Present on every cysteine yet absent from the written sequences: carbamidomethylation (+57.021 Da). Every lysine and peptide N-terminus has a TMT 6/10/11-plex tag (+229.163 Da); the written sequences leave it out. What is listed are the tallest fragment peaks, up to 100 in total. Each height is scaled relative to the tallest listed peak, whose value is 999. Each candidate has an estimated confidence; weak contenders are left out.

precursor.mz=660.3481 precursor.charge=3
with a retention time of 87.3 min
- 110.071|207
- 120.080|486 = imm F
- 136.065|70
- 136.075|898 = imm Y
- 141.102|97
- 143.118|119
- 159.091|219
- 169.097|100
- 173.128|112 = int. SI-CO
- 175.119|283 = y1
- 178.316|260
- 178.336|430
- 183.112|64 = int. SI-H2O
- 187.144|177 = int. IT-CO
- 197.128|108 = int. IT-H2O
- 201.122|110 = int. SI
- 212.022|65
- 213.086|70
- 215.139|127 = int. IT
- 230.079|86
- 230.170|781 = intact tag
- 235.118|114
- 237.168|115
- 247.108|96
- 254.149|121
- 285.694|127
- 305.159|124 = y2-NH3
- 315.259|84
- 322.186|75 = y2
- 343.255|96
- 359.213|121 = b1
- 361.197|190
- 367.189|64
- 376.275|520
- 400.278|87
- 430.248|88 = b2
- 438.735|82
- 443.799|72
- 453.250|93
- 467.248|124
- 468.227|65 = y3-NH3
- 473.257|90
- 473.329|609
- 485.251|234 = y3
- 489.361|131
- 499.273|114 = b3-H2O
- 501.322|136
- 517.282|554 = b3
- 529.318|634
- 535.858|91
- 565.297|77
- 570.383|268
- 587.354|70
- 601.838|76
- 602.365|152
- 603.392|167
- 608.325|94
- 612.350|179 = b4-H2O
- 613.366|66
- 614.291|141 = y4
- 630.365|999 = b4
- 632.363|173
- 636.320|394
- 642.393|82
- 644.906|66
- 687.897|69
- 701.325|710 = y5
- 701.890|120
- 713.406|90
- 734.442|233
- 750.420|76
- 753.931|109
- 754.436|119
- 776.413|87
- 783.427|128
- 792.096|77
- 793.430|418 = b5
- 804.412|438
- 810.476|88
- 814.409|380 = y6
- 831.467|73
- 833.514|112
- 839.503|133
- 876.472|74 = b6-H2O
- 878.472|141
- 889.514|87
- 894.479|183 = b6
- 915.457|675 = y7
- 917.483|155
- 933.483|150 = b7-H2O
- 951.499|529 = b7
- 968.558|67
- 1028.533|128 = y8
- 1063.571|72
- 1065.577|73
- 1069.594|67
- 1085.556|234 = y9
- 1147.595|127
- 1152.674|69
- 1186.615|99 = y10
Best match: EASIYTGITLSEYFR (0.99)
Formula: C88[13C]4H140N19[15N]O28; Theoretical neutral mass: 1978.0250 Da; Error: -1.3 ppm; Explained intensity: 49%; Bonds covered: 14 of 14; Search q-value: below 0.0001; From protein: V-type proton ATPase catalytic subunit A (ATP6V1A, P38606); Taxon: Homo sapiens; Residues whose order the peaks leave open: none

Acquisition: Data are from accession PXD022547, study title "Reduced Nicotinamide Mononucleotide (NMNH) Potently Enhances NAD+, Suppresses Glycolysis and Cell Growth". Origin (species): Homo sapiens. Sample conditions: material: cultured cells. Enzymatic digestion was performed using trypsin. Acquired on Orbitrap Fusion Lumos with HCD.